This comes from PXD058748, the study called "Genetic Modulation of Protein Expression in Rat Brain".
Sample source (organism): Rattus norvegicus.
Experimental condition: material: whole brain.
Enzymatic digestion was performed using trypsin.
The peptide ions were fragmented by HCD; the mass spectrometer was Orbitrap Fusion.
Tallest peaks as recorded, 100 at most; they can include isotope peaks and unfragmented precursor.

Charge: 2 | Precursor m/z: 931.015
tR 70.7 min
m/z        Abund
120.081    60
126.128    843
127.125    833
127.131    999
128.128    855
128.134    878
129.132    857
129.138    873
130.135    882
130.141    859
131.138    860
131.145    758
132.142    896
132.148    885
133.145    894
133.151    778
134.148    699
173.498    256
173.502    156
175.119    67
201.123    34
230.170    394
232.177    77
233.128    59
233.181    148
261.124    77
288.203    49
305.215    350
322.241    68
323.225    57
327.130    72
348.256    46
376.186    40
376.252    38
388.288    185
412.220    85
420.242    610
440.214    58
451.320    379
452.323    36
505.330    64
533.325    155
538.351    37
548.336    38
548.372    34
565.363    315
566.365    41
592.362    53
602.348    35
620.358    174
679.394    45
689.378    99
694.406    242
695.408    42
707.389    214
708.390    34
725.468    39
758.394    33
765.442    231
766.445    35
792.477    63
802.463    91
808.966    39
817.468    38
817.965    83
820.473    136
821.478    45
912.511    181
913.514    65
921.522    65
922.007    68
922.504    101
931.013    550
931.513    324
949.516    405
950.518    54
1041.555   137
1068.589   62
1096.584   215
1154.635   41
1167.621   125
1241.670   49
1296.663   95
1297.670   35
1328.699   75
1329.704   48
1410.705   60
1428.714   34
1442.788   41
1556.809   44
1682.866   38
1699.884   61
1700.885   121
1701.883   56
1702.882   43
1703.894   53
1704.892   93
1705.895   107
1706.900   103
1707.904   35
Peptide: (tmtpro)-DISSLEFAENK(tmtpro) (99%)
Modifications: a TMTpro tag on the N-terminus and a TMTpro tag on K11 | Molecular formula: C70[13C]14H135N15[15N]4O27 | Monoisotopic mass: 1860.0126 Da | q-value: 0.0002 | Protein: Unconventional myosin-IXa (Myo9a, Q9Z1N3) | Protein's organism: Rattus norvegicus | Neutral mass: 1860.015 Da
What each peak is: 127.131: tag reporter, 132.142: tag reporter, 133.145: tag reporter, 132.148: tag reporter, 130.135: tag reporter, 128.134: tag reporter, 129.138: tag reporter, 131.138: tag reporter, 130.141: tag reporter, 129.132: tag reporter, 128.128: tag reporter, 126.128: tag reporter, 127.125: tag reporter, 133.151: tag reporter, 131.145: tag reporter, 134.148: tag reporter, 420.242: b1, 931.013: parent++, 949.516: b6, 451.320: y1, 305.215: intact tag, 931.513: parent++ M+1, 565.363: y2, 694.406: y3, 765.442: y4, 1096.584: b7, 707.389: b4, 912.511: y5, 620.358: b3, 533.325: b2, 1041.555: y6, 820.473: b5, 1167.621: b8, 922.504: parent-NH3++, 689.378: b4-H2O, 1296.663: b9, 802.463: b5-H2O, 1328.699: y9, 922.007: parent-H2O++, 921.522: a6, 913.514: y5 M+1, 505.330: a2, 792.477: a5, 1068.589: a7, 120.081: F immonium, 1410.705: b10, 950.518: b6 M+1, 592.362: a3, 1241.670: y8, 1329.704: y9 M+1, 821.478: b5 M+1, 679.394: a4, 695.408: y3 M+1, 1154.635: y7, 566.365: y2 M+1, 548.336: y2-NH3, 452.323: y1 M+1, 1297.670: b9 M+1, 766.445: y4 M+1, 602.348: b3-H2O, 201.123: internal IS, 708.390: b4 M+1